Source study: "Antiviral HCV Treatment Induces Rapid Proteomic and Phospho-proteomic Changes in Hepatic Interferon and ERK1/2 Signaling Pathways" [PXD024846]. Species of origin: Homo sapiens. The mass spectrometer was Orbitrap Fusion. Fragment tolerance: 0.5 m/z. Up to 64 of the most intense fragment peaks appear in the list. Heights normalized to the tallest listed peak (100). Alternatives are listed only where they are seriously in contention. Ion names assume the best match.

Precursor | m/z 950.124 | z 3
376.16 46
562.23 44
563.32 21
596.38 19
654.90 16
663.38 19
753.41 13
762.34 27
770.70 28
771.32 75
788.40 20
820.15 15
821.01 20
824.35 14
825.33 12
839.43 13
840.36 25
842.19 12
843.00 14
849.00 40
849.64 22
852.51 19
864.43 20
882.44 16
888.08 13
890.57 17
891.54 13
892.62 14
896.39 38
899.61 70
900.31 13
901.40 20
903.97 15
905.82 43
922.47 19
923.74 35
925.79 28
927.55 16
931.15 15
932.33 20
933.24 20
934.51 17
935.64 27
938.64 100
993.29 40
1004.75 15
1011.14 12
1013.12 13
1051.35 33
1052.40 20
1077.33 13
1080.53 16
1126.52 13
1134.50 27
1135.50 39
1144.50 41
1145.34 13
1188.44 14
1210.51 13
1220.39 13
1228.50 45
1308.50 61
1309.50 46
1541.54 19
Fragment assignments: 376.16 y1, 562.23 y2, 563.32 y2 13C, 654.90 b10^2+, 663.38 y3, 771.32 y11^2+, 820.15 y12^2+, 824.35 b5, 849.00 y13^2+, 864.43 y5, 899.61 y14^2+, 993.29 b16^2+, 1013.12 y16^2+, 1051.35 b7, 1052.40 b7 13C, 1077.33 y17^2+, 1134.50 b8-H2O, 1135.50 b8-NH3 or b19-H2O^2+, 1144.50 b19^2+, 1210.51 b10-H3PO4, 1308.50 b10, 1309.50 b10 13C
What it could be:
1. [TMT6plex]-SVS[Phospho]IQNITGVGNDENM[Oxidation]SNTWK[TMT6plex] 90%
2. [TMT6plex]-S[Phospho]VSIQNITGVGNDENM[Oxidation]SNTWK[TMT6plex] 5%
Modified residues: a TMT 6/10/11-plex tag on the N-terminus, phosphorylation on S3, oxidation on M16 and a TMT 6/10/11-plex tag on K21
Molecular formula: C111[13C]8H193N30[15N]2O44PS
Monoisotopic mass: 2847.3516 Da
Cleavages seen: 10 of 20
From protein: A-kinase anchor protein 13 (AKAP13, Q12802)
Location: 1904-1924
Organism: Homo sapiens
Observed mass: 2847.350 Da
Order not fixed by the main ion series: S1-I4, N6-I7, G11-M16, S17-N18